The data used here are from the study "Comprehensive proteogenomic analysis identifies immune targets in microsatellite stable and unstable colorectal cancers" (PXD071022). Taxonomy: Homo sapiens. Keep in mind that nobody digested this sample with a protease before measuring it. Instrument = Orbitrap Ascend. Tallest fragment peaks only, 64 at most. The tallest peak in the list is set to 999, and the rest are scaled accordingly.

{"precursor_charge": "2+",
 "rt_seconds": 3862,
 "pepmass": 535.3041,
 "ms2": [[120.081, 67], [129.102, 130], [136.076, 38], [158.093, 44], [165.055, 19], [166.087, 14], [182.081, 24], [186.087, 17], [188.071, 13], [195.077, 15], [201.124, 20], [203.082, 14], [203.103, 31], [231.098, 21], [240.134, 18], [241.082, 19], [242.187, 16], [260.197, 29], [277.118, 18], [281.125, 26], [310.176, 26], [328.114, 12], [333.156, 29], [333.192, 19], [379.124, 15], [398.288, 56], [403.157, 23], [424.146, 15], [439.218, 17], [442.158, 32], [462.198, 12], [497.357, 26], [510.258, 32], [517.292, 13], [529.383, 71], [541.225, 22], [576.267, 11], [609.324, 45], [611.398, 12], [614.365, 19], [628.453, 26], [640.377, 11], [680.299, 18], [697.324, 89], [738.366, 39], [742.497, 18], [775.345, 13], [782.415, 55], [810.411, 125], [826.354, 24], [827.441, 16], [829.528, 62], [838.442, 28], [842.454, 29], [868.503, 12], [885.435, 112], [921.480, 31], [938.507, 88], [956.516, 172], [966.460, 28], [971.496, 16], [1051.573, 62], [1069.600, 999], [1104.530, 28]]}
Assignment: (-17.03)-QESNVRLKL (0.99)
Mods: cyclisation to pyroglutamate on the N-terminus | Molecular formula: C46H80N14O15 | Calculated monoisotopic mass: 1068.5928 Da | Error: +0.8 ppm | Cleavages seen: 7 of 8 | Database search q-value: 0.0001 | Residues the ladder does not order: Q1-E2
Annotation: 241.08 (b2), 242.19 (y2-H2O), 260.20 (y2), 328.11 (b3), 398.29 (RLK internal), 424.15 (b4-H2O), 442.16 (b4), 497.36 (VRLK internal), 529.38 (y4), 541.23 (b5), 628.45 (y5), 680.30 (b6-NH3), 697.32 (b6), 742.50 (y6), 782.42 (a7), 810.41 (b7), 829.53 (y7), 921.48 (b8-NH3), 938.51 (b8), 1069.60 (parent)
Another precursor seems to contribute: NAFEVAEKY, 2+, precursor 535.76. Ions: 182.08 (y1), 186.09 (b2), 310.18 (y2), 333.16 (b3), 439.22 (y3), 462.20 (b4), 510.26 (y4), 609.32 (y5), 738.37 (y6), 885.44 (y7)